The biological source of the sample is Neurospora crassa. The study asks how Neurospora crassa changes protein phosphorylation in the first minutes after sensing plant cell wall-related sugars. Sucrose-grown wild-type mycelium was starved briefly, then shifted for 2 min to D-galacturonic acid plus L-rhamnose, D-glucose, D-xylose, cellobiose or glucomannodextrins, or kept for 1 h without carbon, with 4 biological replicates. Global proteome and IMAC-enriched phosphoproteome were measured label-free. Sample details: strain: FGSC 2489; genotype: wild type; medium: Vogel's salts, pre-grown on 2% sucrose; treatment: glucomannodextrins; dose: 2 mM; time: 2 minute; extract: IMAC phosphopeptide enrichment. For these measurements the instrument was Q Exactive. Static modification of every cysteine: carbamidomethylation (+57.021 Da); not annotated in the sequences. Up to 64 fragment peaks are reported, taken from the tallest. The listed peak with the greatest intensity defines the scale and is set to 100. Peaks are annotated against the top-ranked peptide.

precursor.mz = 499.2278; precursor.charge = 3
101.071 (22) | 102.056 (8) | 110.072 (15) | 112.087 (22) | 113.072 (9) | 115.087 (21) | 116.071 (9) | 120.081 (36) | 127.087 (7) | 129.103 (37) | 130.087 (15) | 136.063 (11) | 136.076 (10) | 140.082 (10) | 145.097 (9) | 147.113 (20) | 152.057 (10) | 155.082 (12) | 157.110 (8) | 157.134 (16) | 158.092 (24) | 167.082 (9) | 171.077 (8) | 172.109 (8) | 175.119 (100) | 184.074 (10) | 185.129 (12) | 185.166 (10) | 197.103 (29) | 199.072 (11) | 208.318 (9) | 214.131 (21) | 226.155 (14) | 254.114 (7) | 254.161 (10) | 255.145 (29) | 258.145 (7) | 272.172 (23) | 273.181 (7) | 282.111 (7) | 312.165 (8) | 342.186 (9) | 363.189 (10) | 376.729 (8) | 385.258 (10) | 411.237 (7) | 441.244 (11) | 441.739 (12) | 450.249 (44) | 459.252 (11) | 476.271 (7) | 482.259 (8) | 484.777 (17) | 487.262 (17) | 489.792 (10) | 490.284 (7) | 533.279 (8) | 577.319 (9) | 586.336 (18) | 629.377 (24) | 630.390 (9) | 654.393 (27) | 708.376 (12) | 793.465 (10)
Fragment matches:
102.056,a(1)+
112.087,imm. R-NH3
120.081,imm. F
157.110,y(1)-H2O+
158.092,y(1)-NH3+
175.119,y(1)+
254.161,y(2)-H2O+
255.145,y(2)-NH3+
272.172,y(2)+
376.729,y(6)++
411.237,y(7)-H3PO4++
484.777,y(8)-H3PO4++
577.319,y(10)-H3PO4++
Suggested sequence: EDANFS(+79.97)PLRNPR 99%
Formula: C60H95N20O23P
Bonds covered: 3 of 11